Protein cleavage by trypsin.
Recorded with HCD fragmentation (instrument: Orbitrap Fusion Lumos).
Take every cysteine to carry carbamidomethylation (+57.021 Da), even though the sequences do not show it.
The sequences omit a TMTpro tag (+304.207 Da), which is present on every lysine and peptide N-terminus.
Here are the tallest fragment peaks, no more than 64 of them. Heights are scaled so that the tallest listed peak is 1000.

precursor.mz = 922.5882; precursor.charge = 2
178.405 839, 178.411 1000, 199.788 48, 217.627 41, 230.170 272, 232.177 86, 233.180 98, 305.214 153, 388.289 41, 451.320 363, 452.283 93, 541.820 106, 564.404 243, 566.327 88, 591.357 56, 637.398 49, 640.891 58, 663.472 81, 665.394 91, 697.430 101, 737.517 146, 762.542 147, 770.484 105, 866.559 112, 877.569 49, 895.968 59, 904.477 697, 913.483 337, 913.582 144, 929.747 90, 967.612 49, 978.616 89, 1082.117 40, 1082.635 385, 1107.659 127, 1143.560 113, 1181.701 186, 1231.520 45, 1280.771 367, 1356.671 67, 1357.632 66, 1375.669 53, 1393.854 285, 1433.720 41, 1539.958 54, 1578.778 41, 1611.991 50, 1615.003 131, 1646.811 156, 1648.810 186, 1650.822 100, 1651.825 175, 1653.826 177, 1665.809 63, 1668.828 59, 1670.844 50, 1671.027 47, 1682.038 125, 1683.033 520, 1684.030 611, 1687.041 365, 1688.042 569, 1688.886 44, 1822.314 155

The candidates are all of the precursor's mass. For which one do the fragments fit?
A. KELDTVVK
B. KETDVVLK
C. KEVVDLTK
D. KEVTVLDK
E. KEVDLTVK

B, which is KETDVVLK. Matched b and y ions by option: 7 for A, 18 for B, 7 for C, 7 for D and 7 for E.

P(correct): 99%
Peak identities:
451.320: y1
564.404: y2
663.472: y3
762.542: y4
877.569: y5
978.616: y6
1107.659: y7
737.517: b1
866.559: b2
967.612: b3
1082.635: b4
541.820: b4++
1181.701: b5
591.357: b5++
1280.771: b6
640.891: b6++
1393.854: b7
697.430: b7++
913.582: p-H2O++
305.214: cleaved tag